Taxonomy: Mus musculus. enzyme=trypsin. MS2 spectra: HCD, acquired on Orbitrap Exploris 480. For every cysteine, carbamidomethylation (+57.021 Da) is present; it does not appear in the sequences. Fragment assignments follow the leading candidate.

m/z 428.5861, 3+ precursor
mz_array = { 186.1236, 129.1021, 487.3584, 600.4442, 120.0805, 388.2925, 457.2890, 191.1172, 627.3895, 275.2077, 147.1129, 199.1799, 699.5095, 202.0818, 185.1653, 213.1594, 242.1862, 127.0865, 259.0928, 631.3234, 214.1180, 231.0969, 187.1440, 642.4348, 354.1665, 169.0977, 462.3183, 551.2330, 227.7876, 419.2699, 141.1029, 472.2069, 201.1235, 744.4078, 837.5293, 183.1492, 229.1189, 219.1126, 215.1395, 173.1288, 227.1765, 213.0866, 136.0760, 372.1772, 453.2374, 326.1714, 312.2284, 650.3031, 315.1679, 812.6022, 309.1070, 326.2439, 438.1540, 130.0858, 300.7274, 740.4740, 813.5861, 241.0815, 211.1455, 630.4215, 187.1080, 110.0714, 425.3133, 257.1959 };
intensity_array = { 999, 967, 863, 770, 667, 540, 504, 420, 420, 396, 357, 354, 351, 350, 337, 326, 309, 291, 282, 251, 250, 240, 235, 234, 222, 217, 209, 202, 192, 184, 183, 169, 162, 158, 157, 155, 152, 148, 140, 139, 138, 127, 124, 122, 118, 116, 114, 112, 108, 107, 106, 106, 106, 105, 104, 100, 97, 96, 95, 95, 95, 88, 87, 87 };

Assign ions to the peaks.
147.1129 y1 +K; 457.2890 y4 +PGR; 627.3895 y6 +GL; 740.4740 y7 +L; 837.5293 y8 +P; 419.2699 y8^2+; 219.1126 b2 +AF; 129.1021 y1-H2O; 130.0858 y1-NH3; 191.1172 a2; 120.0805 imm(F)

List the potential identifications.
AFIDPLGLPGRK - 0.99
Another precursor seems to contribute: NVEELVIVLKK, charge 3, m/z 428.60; its peaks: 214.1180 b2; 275.2077 y2; 388.2925 y3; 472.2069 b4; 487.3584 y4; 600.4442 y5; 699.5095 y6